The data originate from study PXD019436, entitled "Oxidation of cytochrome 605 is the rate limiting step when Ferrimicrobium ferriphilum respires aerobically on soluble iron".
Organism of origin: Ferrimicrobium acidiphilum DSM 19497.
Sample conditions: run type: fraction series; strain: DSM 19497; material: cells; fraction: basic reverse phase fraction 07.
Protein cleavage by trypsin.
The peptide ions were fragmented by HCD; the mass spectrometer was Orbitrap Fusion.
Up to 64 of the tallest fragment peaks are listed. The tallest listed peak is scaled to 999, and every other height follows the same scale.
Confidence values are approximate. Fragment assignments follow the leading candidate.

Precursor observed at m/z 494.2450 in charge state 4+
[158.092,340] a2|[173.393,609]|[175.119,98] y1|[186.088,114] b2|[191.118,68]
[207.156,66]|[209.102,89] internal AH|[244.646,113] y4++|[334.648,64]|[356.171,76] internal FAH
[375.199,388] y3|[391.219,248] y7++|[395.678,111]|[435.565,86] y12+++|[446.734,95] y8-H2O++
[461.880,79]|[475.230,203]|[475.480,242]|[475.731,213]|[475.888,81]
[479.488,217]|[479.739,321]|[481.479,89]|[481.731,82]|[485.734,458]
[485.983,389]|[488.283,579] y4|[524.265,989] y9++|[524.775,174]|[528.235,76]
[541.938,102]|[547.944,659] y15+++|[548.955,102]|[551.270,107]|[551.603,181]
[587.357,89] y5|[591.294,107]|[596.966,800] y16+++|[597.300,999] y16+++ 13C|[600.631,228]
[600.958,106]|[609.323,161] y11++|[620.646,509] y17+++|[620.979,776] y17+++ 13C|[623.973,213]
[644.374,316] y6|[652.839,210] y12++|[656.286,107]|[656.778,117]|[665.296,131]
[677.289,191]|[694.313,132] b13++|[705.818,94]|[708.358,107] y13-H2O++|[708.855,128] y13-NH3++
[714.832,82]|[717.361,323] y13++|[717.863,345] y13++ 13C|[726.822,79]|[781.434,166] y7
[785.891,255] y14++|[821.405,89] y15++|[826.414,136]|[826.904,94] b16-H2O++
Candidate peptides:
1) NAFAHESGIHQ(+0.98)HGVLAER [fairly high, 95%]
Molecular formula: C85H128N28O27; Calculated mass: 1972.9504 Da; Bonds covered: 14 of 17; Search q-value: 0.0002; Protein match: 2-isopropylmalate synthase (leuA1, A0A0D8FWY0); Position in protein: 290-307; Taxon: Ferrimicrobium acidiphilum; Stretches of unproven order: G8-I9, H10-Q11, A16-E17